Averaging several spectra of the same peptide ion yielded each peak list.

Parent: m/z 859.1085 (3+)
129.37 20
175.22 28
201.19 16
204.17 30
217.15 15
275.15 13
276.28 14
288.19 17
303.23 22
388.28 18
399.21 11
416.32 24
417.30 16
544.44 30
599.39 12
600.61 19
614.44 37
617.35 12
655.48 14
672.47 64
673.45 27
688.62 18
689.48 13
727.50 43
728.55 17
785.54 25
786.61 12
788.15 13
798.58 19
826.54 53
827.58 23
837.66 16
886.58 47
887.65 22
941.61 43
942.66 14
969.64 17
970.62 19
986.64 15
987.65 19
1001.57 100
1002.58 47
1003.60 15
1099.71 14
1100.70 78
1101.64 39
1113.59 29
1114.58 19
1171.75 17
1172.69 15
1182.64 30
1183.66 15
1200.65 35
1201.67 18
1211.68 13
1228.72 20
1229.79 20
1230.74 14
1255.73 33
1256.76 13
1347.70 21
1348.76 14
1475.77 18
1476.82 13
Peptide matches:
  RIASGELVDGDSFQVDTIQQLQR | 99%
Explained intensity: 72%
Order not fixed by the main ion series: R1-E6, G10-D11
Annotated peaks: 175.22: y1, 303.23: y2, 416.32: y3, 544.44: y4, 672.47: y5, 785.54: y6, 886.58: y7, 1001.57: y8, 1100.70: y9, 1228.72: y10, 688.62: y11 2+, 614.44: b6, 727.50: b7, 826.54: b8, 941.61: b9, 1113.59: b11, 1200.65: b12, 1347.70: b13, 1475.77: b14, 788.15: b15 2+, 655.48: y5-NH3, 1211.68: y10-NH3, 1182.64: b12-H2O, 798.58: a8, 970.62: a10, 673.45: y5 M+1, 728.55: b7 M+1, 786.61: y6 M+1, 827.58: b8 M+1, 887.65: y7 M+1, 942.66: b9 M+1, 1002.58: y8 M+1, 1101.64: y9 M+1, 1114.58: b11 M+1, 1183.66: b12-H2O M+1, 1201.67: b12 M+1, 1348.76: b13 M+1, 1476.82: b14 M+1

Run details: The biological source of the sample is Zea mays. Ion dissociation was performed by HCD. Expect fragment mass errors of up to 0.5 m/z.